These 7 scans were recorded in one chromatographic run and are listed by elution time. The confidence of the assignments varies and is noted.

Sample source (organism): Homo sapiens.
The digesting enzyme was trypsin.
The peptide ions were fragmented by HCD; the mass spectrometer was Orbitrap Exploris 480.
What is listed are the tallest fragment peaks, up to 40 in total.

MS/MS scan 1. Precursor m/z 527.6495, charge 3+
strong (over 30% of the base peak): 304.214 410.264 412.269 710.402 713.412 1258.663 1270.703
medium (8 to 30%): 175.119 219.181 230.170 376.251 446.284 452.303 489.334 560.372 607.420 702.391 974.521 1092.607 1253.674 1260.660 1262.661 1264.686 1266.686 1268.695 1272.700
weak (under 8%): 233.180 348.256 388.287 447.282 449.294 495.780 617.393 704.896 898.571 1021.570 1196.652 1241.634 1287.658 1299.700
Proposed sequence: [TMTpro]-ALAGNQDK[TMTpro]R
Confidence: 0.99
Monoisotopic mass: 1579.9291 Da; Intensity explained: 22%; Backbone bonds with an ion: 6 of 8; Order not shown by the fragments: N5-D7
Interpreted peaks:
y1	175.119
y2²⁺	304.214
a1	348.256
b1	376.251
b2	489.334
b3	560.372
y2	607.420
b4	617.393
b7	974.521
y6	1021.570
y7	1092.607

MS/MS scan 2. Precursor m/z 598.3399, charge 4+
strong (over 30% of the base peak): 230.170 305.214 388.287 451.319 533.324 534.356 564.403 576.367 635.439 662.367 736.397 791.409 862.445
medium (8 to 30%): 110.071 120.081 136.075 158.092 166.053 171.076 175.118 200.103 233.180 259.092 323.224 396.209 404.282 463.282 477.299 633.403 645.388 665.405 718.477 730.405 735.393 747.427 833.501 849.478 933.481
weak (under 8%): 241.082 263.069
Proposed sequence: [TMTpro]-VEEEAAQK[TMTpro]N[Deamidated]M[Oxidation]ALK[TMTpro]
Confidence: 0.98
Monoisotopic mass: 2389.3344 Da; Intensity explained: 57%; Backbone bonds with an ion: 11 of 12; Order not shown by the fragments: N9-M10
Interpreted peaks:
int(AQ)	200.103
int(EE-H2O)	241.082
int(EE)	259.092
int(N[Deamidated]M[Oxidation])	263.069
intact tag	305.214
b1	404.282
y1	451.319
b2	533.324
y2	564.403
y6-CH4SO²⁺	633.403
y3	635.439
b3	662.367
y6²⁺	665.405
y4-CH4SO	718.477
b8²⁺	747.427
b4	791.409
y5-CH4SO	833.501
b5	862.445
b6	933.481

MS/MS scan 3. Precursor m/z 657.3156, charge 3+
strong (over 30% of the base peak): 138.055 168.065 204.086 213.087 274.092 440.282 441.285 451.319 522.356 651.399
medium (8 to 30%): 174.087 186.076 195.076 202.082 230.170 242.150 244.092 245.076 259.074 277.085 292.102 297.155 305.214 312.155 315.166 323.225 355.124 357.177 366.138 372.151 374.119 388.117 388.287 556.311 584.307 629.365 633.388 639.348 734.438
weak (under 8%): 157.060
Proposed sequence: NSLQDQLDEEM[Oxidation]EAK[TMTpro]
Confidence: 0.80
Interpreted peaks:
a2	174.087
b2	202.082
b3-H2O	297.155
intact tag	305.214
b3	315.166
int(LQD)	357.177
int(QDQ)	372.151
int(DEE)	374.119
y1	451.319
y2	522.356
y3-H2O	633.388
y3	651.399
y4-CH4SO	734.438

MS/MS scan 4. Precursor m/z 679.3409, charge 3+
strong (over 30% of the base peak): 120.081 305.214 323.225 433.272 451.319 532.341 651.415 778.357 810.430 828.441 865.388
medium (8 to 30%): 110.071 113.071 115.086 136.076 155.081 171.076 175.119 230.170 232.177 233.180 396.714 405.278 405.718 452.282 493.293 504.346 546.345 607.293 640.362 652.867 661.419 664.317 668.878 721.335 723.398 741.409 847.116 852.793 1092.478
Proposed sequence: [TMTpro]-TSFTSVSRSGGGGGGGFGR at M+1
Confidence: 0.90
Monoisotopic mass: 2034.0204 Da; Intensity explained: 39%; Backbone bonds with an ion: 10 of 18; Order not shown by the fragments: T1-S2, V6-R8, G13-G18
Interpreted peaks:
immonium F	120.081
y1	175.119
intact tag	305.214
b2	493.293
y7	607.293
b3	640.362
y8	664.317
y9	721.335
b4-H2O	723.398
b4	741.409
y10	778.357
b5-H2O	810.430
b5	828.441
y11	865.388

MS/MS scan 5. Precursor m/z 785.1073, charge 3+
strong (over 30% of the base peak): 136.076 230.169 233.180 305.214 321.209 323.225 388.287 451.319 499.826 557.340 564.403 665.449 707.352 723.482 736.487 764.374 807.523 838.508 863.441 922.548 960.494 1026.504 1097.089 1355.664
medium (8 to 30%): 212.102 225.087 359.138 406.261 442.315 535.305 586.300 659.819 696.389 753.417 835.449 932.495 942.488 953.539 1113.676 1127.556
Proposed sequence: [TMTpro]-TEGDGVYTLN[Deamidated]DK[TMTpro]K[TMTpro]
Confidence: 0.99
Monoisotopic mass: 2352.2994 Da; Intensity explained: 43%; Backbone bonds with an ion: 11 of 12; Order not shown by the fragments: G3-D4
Interpreted peaks:
immonium Y	136.076
intact tag	305.214
b1	406.261
y2²⁺	442.315
y1	451.319
y3²⁺	499.826
b2	535.305
y4²⁺	557.340
b4	707.352
b5	764.374
a6	835.449
b6	863.441
b7	1026.504
y4	1113.676
b8	1127.556
b10	1355.664

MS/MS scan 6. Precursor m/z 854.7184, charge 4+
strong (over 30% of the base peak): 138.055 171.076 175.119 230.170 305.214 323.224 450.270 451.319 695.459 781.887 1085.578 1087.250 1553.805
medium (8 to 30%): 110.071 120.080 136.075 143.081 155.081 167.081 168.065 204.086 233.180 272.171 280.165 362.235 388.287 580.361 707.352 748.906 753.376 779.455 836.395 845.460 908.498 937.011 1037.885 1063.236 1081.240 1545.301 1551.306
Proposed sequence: [TMTpro]-GTEDEVEK[TMTpro]YSE[Methyl]SVK[TMTpro]EAQEK[TMTpro]
Confidence: 0.30
Interpreted peaks:
immonium Y	136.075
intact tag	305.214
b1	362.235
y1	451.319
y2	580.361
b4	707.352
b8²⁺	748.906
y4	779.455
b5	836.395
y5	908.498

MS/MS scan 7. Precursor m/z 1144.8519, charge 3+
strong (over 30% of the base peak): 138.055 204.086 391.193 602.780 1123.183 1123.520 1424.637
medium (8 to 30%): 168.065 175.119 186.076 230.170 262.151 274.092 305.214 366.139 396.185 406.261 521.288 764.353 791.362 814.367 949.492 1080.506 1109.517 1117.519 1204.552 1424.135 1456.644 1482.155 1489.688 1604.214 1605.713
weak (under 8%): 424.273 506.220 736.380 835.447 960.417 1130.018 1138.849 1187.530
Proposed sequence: [TMTpro]-TN[Deamidated]TNVNC[Carbamidomethyl]PIEC[Carbamidomethyl]FM[Oxidation]PLDVQADREDSRE at M+1
Confidence: 0.90
Monoisotopic mass: 3430.5400 Da; Intensity explained: 52%; Backbone bonds with an ion: 10 of 25; Order not shown by the fragments: T3-N4, P8-D16, V17-D20, R21-E22, S24-E26
Interpreted peaks:
intact tag	305.214
y3	391.193
y6²⁺	396.185
b1	406.261
y4	506.220
b2	521.288
y10²⁺	602.780
b4	736.380
y6	791.362
b5	835.447
b6	949.492
b7	1109.517
precursor-CH4SO³⁺	1123.183
precursor-CH4SO³⁺ iso1	1123.520
precursor-NH3³⁺	1138.849
y10-NH3	1187.530
y10	1204.552